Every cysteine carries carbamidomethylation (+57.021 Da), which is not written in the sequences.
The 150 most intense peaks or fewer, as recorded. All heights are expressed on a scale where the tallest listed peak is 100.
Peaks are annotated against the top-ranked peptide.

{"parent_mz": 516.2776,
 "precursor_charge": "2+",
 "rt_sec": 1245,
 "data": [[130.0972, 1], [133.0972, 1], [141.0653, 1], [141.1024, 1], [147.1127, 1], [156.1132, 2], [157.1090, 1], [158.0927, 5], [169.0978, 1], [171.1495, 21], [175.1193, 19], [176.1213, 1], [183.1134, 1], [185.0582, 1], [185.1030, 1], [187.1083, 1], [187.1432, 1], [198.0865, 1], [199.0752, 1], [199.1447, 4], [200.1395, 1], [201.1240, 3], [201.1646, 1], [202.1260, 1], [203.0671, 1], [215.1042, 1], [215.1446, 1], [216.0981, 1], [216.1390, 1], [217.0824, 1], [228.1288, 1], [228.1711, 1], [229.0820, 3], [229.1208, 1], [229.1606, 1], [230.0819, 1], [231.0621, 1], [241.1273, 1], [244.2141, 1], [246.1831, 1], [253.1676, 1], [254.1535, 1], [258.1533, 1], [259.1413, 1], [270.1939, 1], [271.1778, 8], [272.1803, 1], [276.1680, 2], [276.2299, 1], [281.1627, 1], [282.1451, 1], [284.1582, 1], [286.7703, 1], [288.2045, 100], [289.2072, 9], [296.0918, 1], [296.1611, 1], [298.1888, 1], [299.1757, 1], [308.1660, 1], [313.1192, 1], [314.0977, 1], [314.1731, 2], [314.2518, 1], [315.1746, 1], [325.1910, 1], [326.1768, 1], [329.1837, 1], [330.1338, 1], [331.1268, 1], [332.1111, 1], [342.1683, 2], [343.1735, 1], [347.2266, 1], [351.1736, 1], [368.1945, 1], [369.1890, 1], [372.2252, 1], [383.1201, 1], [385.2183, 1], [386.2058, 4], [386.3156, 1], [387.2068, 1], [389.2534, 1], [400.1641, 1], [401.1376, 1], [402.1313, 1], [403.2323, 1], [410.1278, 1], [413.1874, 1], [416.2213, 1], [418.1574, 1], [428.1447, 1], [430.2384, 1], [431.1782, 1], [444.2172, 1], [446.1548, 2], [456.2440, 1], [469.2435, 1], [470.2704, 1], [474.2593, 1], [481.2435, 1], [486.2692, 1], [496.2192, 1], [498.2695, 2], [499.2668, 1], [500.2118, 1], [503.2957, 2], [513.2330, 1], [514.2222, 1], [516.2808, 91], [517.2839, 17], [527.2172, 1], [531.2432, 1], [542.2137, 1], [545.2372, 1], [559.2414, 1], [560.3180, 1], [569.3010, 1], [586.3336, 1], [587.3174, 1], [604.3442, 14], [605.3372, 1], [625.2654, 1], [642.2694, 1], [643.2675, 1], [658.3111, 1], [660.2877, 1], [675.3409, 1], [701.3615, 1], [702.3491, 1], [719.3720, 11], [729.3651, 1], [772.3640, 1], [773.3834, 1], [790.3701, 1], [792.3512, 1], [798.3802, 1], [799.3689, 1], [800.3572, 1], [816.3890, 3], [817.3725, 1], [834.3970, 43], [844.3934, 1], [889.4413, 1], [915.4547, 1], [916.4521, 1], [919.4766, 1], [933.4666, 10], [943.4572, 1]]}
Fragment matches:
175.1193: y1+
288.2045: y2+
270.1939: b2+
385.2183: b3+
486.2692: b4+
157.1090: y1-H2O+
158.0927: y1-NH3+
271.1778: y2-NH3+
253.1676: b2-NH3+
368.1945: b3-NH3+
469.2435: b4-NH3+
516.2808: precursor++
217.0824: int DT
176.1213: y1+ M+1
272.1803: y2-NH3+ M+1
289.2072: y2+ M+1
Top candidate: RLDTEELR 0.85
Theoretical neutral mass: 1030.5407 Da
Species: Mus musculus
Precursor neutral mass: 1030.541 Da
Likely co-fragmented peptide: VVDDTNITR, 2+, precursor 516.77. Ions: b2+ 199.1447, y2+ 276.1680, b3+ 314.1731, y3+ 389.2534, y4+ 503.2957, y5+ 604.3442, y6+ 719.3720, y7+ 834.3970, y8+ 933.4666

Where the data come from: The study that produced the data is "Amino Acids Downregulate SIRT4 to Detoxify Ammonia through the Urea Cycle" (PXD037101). Organism(s): Mus musculus. Digestion of the proteins employed trypsin. Acquired on Orbitrap Fusion Lumos with HCD.